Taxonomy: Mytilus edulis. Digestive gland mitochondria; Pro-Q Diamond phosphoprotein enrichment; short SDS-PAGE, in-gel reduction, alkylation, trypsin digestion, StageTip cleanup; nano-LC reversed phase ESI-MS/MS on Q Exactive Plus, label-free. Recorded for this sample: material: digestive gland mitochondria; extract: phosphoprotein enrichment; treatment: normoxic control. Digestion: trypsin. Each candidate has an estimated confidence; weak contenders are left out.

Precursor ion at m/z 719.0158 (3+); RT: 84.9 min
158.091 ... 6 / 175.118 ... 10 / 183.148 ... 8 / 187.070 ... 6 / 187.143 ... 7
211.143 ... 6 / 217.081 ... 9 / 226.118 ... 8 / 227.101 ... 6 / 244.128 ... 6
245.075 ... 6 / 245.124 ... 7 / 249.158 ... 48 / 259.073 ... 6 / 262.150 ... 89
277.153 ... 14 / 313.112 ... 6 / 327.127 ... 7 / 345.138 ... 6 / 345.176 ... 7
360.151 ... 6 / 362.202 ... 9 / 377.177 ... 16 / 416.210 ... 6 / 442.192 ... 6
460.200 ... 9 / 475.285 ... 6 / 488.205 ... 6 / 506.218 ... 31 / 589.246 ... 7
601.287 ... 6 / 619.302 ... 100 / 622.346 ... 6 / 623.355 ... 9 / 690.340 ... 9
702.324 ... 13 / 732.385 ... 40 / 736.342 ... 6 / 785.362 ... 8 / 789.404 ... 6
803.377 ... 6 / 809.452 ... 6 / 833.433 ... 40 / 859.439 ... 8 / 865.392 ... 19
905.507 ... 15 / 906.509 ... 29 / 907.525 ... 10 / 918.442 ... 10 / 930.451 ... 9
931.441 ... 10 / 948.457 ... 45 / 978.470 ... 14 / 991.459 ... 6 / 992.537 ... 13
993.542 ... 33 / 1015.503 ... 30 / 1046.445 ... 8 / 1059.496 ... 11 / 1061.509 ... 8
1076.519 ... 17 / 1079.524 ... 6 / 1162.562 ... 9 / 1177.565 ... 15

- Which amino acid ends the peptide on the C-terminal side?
  R = arginine.

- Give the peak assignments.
  175.118 (y1 +R), 262.150 (y2 +S), 377.177 (y3 +D), 506.218 (y4 +E), 619.302 (y5 +I), 732.385 (y6 +I), 833.433 (y7 +T), 948.457 (y8 +D), 1076.519 (y9 +Q), 1177.565 (y10 +T), 277.153 (b2 +LY), 736.342 (b6), 865.392 (b7 +E), 978.470 (b8 +L), 1079.524 (b9 +T), 158.091 (y1-NH3), 245.124 (y2-NH3), 360.151 (y3-NH3), 488.205 (y4-H2O), 601.287 (y5-H2O), 930.451 (y8-H2O), 931.441 (y8-NH3), 1059.496 (y9-NH3), 1061.509 (b9-H2O), 249.158 (a2), 217.081 (int(TD)), 244.128 (int(DK)), 245.075 (int(DE)), 327.127 (int(TQD-H2O)), 345.138 (int(TQD)), 345.176 (int(TDK)), 460.200 (int(TDKD))

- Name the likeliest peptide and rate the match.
  1. LYTDKDELTQDTIIEDSR	almost certain

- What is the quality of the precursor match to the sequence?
  The calculated value is m/z 719.0182, and the resulting error is -3.4 ppm.

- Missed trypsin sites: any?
  The count is 1, after K5.

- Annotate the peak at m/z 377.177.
  The identity of the m/z 377.177 peak is y3: the last 3 residues (DSR), charge 1+.

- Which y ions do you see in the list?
  y1, y2, y3, y4, y5, y6, y7, y8, y9 and y10.